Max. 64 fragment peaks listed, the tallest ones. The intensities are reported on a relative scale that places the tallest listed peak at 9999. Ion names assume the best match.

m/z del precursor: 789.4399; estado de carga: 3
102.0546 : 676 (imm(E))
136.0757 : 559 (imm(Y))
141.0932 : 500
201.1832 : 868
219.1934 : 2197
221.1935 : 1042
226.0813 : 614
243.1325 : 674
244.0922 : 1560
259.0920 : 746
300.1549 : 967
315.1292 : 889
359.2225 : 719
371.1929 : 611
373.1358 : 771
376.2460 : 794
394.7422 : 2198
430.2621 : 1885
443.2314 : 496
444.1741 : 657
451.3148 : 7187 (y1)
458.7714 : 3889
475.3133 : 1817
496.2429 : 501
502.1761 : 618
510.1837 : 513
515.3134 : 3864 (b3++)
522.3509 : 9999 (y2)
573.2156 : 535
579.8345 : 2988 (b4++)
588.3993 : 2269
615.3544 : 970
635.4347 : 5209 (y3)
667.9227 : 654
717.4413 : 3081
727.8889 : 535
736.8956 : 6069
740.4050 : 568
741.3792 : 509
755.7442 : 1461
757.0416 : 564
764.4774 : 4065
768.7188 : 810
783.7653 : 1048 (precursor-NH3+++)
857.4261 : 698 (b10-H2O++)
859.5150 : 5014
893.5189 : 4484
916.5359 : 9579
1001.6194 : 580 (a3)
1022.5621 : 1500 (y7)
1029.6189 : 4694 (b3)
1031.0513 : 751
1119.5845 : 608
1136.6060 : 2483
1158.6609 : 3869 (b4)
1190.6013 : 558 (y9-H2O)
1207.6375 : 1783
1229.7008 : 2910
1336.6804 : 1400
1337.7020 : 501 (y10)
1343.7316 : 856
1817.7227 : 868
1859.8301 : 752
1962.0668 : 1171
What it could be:
- [+304.2054]-K[+304.2054]EYEGENDASIAK[+304.2054] (99%)
PTMs: an iTRAQ 8-plex tag on the N-terminus, an iTRAQ 8-plex tag on K1 and an iTRAQ 8-plex tag on K13
Calculated mass: 2365.2893 Da
Precursor error: +3.6 ppm
Bonds covered: 6 of 12
Neutral mass: 2365.298 Da

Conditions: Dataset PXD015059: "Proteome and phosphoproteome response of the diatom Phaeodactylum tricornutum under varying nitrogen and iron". Organism(s): Phaeodactylum tricornutum. The instrument was LTQ Orbitrap Velos.